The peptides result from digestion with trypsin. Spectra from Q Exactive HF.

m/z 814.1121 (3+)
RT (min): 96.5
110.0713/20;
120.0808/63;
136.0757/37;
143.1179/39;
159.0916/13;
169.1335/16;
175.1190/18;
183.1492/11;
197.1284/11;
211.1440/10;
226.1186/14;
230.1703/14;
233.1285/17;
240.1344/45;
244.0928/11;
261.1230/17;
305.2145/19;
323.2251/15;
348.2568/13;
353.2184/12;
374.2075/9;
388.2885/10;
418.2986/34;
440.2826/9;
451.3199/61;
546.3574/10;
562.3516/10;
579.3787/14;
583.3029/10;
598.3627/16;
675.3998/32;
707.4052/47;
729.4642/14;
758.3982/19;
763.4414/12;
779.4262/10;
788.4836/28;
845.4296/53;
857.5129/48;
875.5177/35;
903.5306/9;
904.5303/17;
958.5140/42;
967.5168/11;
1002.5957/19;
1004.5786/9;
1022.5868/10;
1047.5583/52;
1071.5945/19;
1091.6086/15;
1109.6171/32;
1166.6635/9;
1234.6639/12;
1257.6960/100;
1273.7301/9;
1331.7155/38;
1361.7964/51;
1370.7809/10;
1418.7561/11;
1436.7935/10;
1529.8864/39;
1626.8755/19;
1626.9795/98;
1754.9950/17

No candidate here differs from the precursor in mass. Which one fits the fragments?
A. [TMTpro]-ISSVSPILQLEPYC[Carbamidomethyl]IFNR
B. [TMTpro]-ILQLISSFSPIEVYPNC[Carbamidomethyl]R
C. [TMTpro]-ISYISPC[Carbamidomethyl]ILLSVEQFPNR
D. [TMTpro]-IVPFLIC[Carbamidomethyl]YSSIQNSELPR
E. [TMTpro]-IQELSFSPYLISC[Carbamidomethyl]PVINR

Best fit: E

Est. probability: 99%
Interpreted peaks: 120.0808 imm(F) | 845.4296 y7 | 857.5129 b5-H2O | 958.5140 y8 | 1331.7155 y11 | 136.0757 imm(Y) | 875.5177 b5 | 418.2986 b1 | 675.3998 b3 | 1109.6171 b7 | 788.4836 b4 | 305.2145 whole tag | 1071.5945 y9 | 758.3982 y6 | 175.1190 y1 | 598.3627 y5 | 1091.6086 b7-H2O | 1234.6639 y10 | 1418.7561 y12 | 546.3574 b2 | 1022.5868 b6 | 1004.5786 b6-H2O | 374.2075 internal PYL